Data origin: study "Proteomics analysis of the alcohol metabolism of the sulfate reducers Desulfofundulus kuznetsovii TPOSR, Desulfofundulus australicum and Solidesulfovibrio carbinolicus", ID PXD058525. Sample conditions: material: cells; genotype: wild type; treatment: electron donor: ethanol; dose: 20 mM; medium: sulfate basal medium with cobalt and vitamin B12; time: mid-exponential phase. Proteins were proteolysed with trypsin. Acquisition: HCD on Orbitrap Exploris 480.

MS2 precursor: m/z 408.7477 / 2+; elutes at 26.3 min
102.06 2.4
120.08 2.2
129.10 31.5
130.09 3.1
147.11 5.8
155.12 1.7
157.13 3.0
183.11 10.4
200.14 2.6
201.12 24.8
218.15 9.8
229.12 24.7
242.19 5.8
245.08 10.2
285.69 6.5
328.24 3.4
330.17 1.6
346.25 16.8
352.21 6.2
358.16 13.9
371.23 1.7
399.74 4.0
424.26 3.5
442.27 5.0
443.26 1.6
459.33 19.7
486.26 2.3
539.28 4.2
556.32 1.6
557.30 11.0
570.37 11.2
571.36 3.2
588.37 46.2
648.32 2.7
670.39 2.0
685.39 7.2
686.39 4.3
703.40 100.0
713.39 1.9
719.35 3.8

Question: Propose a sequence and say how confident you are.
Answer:
#1 LDEIKAK - very high

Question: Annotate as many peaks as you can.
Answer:
| m/z | ion |
|---|---|
| 102.06 | imm E |
| 129.10 | y1-H2O |
| 130.09 | y1-NH3 |
| 147.11 | y1 |
| 200.14 | y2-H2O |
| 201.12 | a2 |
| 218.15 | y2 |
| 229.12 | b2 |
| 242.19 | int(IK) |
| 245.08 | int(DE) |
| 285.69 | y5-H2O++ |
| 328.24 | y3-H2O |
| 330.17 | a3 |
| 346.25 | y3 |
| 352.21 | y6++ |
| 358.16 | b3 |
| 371.23 | int(EIK) |
| 399.74 | prec-H2O++ |
| 442.27 | int(EIKA) |
| 459.33 | y4 |
| 486.26 | int(DEIK) |
| 570.37 | y5-H2O |
| 588.37 | y5 |
| 670.39 | b6 |
| 685.39 | y6-H2O |
| 703.40 | y6 |

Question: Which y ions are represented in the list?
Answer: y1, y2, y3, y4, y5 and y6.

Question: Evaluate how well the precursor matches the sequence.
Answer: Calculated m/z: 408.7449; error: +6.8 ppm.